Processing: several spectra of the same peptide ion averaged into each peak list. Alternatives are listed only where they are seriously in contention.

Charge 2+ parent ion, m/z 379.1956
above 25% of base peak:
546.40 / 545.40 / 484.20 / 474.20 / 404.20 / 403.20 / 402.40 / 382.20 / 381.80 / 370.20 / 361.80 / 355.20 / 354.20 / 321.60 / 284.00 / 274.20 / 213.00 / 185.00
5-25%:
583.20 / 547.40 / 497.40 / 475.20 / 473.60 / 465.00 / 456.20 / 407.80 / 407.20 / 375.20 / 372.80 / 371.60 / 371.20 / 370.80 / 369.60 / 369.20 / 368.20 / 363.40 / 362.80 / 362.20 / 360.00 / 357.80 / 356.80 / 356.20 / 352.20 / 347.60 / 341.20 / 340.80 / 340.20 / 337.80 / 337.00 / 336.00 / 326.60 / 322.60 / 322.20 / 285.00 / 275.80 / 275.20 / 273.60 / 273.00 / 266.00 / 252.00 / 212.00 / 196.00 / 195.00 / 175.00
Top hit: DPAAEVR
Match probability: 0.99
PTMs: none; Formula: C31H52N10O12; Calculated mass: 756.3766 Da; Intensity explained: 52%; Bonds covered: 6 of 6; Residues the ladder does not order: none
Peak assignments: y1 175.00 | a2 185.00 | b2-H2O 195.00 | b2 213.00 | b3-H2O 266.00 | y2 274.20 | b3 284.00 | y6++ 321.60 | b4 355.20 | b4 isotope 356.20 | precursor-H2O++ 370.20 | y3 403.20 | y3 isotope 404.20 | y4 474.20 | y4 isotope 475.20 | b5 484.20 | y5 545.40 | y5 isotope 546.40 | b6 583.20

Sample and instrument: Species: Danio rerio. Acquired with CID fragmentation. Fragment masses are of low resolution, good to about 0.5 m/z.